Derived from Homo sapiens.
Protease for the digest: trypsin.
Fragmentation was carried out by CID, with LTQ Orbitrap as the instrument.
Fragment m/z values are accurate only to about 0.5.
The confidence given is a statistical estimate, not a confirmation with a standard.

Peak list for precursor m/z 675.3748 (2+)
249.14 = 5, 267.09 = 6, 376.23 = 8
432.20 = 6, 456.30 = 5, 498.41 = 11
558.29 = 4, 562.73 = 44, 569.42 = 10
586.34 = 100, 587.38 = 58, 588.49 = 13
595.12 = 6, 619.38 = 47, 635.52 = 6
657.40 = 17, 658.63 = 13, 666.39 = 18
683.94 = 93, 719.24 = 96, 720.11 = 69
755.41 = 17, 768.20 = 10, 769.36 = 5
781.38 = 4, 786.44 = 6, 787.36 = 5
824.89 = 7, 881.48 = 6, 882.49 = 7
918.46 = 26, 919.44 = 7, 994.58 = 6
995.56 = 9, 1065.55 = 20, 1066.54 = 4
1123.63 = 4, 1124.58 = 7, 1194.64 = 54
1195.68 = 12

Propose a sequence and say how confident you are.
[TMT6plex]-LILWYFEH
Probability correct: 0.99

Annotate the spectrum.
- 432.20: y3
- 595.12: y4
- 781.38: y5
- 456.30: b2
- 569.42: b3
- 755.41: b4
- 918.46: b5
- 1065.55: b6
- 1194.64: b7
- 267.09: y2-H2O
- 666.39: precursor-H2O^2+
- 919.44: b5 iso1
- 1066.54: b6 iso1
- 1195.68: b7 iso1

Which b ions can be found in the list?
b2, b3, b4, b5, b6 and b7.